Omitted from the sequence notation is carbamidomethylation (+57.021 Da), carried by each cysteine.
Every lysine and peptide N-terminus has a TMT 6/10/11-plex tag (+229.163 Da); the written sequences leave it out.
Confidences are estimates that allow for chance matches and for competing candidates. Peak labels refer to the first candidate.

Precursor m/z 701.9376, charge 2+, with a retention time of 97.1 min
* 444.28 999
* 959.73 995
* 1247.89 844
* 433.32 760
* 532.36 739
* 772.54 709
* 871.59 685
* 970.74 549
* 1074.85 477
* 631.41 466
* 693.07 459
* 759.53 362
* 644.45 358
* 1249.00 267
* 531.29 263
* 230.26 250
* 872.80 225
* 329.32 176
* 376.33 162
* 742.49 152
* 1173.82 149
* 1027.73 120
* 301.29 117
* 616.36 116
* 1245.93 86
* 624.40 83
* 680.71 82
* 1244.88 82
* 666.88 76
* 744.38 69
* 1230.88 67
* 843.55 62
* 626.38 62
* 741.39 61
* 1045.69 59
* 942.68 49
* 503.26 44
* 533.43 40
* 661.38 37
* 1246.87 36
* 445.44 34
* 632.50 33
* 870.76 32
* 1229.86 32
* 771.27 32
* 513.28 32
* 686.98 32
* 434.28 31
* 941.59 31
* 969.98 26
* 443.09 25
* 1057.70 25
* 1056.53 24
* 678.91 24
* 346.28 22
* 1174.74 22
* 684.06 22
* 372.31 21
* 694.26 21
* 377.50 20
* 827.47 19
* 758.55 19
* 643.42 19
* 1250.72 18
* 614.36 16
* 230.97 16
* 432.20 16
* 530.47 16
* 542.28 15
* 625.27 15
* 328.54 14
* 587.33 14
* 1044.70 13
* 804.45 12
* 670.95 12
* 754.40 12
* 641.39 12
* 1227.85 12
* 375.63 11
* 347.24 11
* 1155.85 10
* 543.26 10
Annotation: 444.28 = b2, 959.73 = y7, 433.32 = y2, 532.36 = y3, 772.54 = b5, 871.59 = b6, 970.74 = b7, 1074.85 = y8, 631.41 = y4, 693.07 = parent-H2O++, 759.53 = y5, 644.45 = b4, 531.29 = b3, 329.32 = b1, 376.33 = y1, 742.49 = y5-NH3, 1027.73 = b8, 301.29 = a1, 616.36 = a4, 843.55 = a6, 626.38 = b4-H2O, 503.26 = a3, 533.43 = y3 iso1, 445.44 = b2 iso1, 632.50 = y4 iso1, 513.28 = b3-H2O, 434.28 = y2 iso1, 941.59 = y7-H2O, 1057.70 = y8-NH3, 377.50 = y1 iso1
Likeliest peptide: VDSLQVVGK
Certainty: confident, 99%
Modifications: only the fixed ones
Formula: C57[13C]8H113N13[15N]2O18
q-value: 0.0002
Protein's organism: Paratrimastix pyriformis
Precursor neutral mass: 1401.861 Da
Order not shown by the fragments: none

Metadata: The sample analysed here came from Paratrimastix pyriformis. The sample: material: cells; tmt channels: differential centrifugation subcellular fractions (LOPIT). Peptides were produced with trypsin as the protease. The instrument was Orbitrap Fusion, and the fragmentation method was CID. Fragments were measured at unit resolution, so match them within 0.5 m/z.